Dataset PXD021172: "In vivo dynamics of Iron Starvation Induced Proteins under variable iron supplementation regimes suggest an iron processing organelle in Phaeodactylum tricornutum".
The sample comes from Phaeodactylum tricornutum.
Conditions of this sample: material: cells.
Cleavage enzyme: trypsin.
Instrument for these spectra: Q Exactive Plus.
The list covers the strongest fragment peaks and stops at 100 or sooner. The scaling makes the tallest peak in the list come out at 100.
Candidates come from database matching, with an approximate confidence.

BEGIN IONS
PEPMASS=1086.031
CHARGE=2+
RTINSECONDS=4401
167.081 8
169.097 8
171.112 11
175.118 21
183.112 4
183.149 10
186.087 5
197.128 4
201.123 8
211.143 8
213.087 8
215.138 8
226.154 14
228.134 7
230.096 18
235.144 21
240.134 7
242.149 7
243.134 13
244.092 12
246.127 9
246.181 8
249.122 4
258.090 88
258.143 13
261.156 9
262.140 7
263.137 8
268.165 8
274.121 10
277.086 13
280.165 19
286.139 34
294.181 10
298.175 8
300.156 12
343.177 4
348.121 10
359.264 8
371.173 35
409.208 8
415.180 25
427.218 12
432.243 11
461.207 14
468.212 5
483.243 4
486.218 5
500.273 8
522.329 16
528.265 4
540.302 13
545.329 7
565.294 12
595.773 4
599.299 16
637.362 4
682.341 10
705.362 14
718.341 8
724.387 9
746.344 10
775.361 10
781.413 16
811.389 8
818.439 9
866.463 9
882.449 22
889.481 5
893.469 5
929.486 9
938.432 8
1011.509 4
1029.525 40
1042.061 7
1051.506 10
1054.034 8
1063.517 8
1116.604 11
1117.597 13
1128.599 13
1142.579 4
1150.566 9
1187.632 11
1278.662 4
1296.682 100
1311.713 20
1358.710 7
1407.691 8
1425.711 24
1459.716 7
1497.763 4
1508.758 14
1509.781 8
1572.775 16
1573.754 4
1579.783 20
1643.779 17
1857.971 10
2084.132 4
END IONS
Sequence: DGLELAM[Oxidation]EPAVFTGSDYLVK
Assignment confidence: likely
Precursor neutral mass: 2170.047 Da
Identified fragments: 246.181: y2, 258.143: a3, 268.165: int. PAV, 286.139: b3, 300.156: int. GLE, 348.121: int. AM[Oxidation]E, 359.264: y3, 415.180: b4, 461.207: int. ELAM[Oxidation], 500.273: a5, 522.329: y4, 528.265: b5, 599.299: b6, 637.362: y5, 682.341: b7-CH4SO, 718.341: a7, 724.387: y6, 746.344: b7, 781.413: y7, 882.449: y8, 1011.509: y9-H2O, 1029.525: y9, 1054.034: parent-CH4SO^2, 1128.599: y10, 1278.662: y12-H2O, 1296.682: y12, 1407.691: y13-H2O, 1425.711: y13, 1508.758: y14-CH4SO, 1572.775: y14, 1643.779: y15